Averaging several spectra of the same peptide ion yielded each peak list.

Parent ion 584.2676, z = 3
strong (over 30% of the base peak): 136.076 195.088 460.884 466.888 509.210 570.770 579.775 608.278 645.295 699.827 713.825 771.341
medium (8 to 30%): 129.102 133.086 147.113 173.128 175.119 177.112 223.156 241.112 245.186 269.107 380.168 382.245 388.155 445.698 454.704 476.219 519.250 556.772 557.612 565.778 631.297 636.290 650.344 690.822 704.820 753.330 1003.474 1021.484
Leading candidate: HGGQEVYHIHMH[+79.9663]LL [99%]
Mods: phosphorylation on H12 | Elemental formula: C75H112N23O22PS | Intensity explained: 54% | From protein: Purine nucleoside phosphoramidase (hinT, P0ACE7) | Order not fixed by the main ion series: H1-G2, G3-Q4
Fragment annotation:
136.076,imm Y
195.088,b2
241.112,internal HM-CO
245.186,y2
269.107,internal HM
380.168,b4
445.698,b8-H2O²⁺
454.704,b8²⁺
509.210,b5
519.250,internal HIHM
570.770,b10-H2O²⁺
579.775,b10²⁺
608.278,b6
636.290,b11-H2O²⁺
645.295,b11²⁺
753.330,b7-H2O
771.341,b7
1003.474,b9-H2O
1021.484,b9

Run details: Sample from Escherichia coli. Fragmentation | HCD.